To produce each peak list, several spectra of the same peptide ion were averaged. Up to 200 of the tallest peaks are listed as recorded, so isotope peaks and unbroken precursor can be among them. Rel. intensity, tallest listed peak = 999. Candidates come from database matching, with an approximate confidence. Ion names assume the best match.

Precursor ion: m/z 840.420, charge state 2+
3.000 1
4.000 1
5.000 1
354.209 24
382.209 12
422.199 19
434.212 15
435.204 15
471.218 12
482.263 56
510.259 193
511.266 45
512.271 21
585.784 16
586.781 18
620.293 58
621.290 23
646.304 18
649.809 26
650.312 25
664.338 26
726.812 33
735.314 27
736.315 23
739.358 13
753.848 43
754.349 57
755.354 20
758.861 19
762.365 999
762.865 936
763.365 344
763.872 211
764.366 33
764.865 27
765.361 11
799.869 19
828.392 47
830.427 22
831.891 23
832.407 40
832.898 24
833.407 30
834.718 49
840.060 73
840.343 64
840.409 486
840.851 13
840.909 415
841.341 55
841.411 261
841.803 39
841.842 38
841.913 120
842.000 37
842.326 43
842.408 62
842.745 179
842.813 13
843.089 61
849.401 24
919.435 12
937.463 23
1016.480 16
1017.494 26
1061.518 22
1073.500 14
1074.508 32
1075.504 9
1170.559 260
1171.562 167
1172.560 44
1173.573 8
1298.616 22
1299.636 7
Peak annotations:
  434.212 y3
  620.293 y4
  735.314 y5
  919.435 y7
  1016.480 y8
  1073.500 y9
  1170.559 y10
  585.784 y10²⁺
  1298.616 y11
  649.809 y11²⁺
  762.365 y14²⁺
  382.209 b5
  510.259 b6
  664.338 b8
  832.407 b10
  753.848 y14-NH3²⁺
  354.209 a5
  482.263 a6
  831.891 parent-NH3²⁺
  840.409 parent²⁺
  511.266 b6 isotope
  512.271 b6 2nd isotope
  621.290 y4 isotope
  650.312 y11²⁺ isotope
  736.315 y5 isotope
  754.349 y14-NH3²⁺ isotope
  762.865 y14²⁺ isotope
  763.365 y14²⁺ 2nd isotope
  763.872 y14²⁺ 3rd isotope
  833.407 b10 isotope
  840.909 parent²⁺ isotope
  841.411 parent²⁺ 2nd isotope
  841.913 parent²⁺ 3rd isotope
  1171.562 y10 isotope
  1172.560 y10 2nd isotope
  1173.573 y10 3rd isotope
  1299.636 y11 isotope
Candidates:
- GVPGAQPGPALDWMQR: 0.99
Mods: none
Formula: C74H114N22O21S
Calculated monoisotopic mass: 1678.8250 Da
Intensity explained: 81%
Order not shown by the fragments: G1-V2, P3-A5, M14-R16

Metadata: The sample was sourced from Zea mays. These are CID spectra.